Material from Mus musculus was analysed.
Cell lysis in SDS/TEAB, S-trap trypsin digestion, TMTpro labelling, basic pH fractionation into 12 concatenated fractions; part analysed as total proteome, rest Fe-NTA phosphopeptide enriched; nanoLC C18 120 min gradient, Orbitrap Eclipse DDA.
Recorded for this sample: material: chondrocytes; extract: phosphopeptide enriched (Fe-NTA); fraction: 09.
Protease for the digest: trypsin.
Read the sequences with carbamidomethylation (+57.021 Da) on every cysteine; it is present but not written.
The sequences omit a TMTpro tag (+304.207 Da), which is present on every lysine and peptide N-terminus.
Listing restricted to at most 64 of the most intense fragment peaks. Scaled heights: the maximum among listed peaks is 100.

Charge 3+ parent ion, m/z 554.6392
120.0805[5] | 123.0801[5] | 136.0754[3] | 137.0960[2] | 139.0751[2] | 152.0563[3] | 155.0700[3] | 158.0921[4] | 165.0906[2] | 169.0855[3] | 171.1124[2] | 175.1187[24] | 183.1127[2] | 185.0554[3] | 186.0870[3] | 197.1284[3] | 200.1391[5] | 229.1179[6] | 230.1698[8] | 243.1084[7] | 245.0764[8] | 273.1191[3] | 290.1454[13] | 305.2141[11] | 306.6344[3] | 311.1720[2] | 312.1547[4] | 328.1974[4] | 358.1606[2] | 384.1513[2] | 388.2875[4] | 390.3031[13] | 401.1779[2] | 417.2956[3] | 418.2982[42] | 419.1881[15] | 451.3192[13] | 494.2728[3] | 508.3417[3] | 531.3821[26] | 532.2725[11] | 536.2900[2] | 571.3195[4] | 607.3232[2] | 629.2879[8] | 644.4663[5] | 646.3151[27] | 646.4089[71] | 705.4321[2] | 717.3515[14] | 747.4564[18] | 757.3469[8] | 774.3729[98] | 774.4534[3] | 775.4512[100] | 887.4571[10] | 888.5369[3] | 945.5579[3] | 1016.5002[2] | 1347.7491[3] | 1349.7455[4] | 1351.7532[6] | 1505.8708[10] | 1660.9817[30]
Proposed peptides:
1. ILDEIGANIEDR: very high
Mass error: +0.1 ppm; Backbone bonds with an ion: 11 of 11; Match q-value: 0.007
Annotation: y1-NH3 = 158.0921, int. IG = 171.1124, y1 = 175.1187, int. AN = 186.0870, int. LD = 229.1179, int. GAN = 243.1084, int. DE = 245.0764, y2-NH3 = 273.1191, y2 = 290.1454, intact tag = 305.2141, int. LDE = 358.1606, a1 = 390.3031, y3-H2O = 401.1779, b1 = 418.2982, y3 = 419.1881, b2 = 531.3821, y4 = 532.2725, y5-NH3 = 629.2879, y5 = 646.3151, b3 = 646.4089, y6 = 717.3515, a4 = 747.4564, y7-NH3 = 757.3469, y7 = 774.3729, b4 = 775.4512, y8 = 887.4571, b5 = 888.5369, b6 = 945.5579, y9 = 1016.5002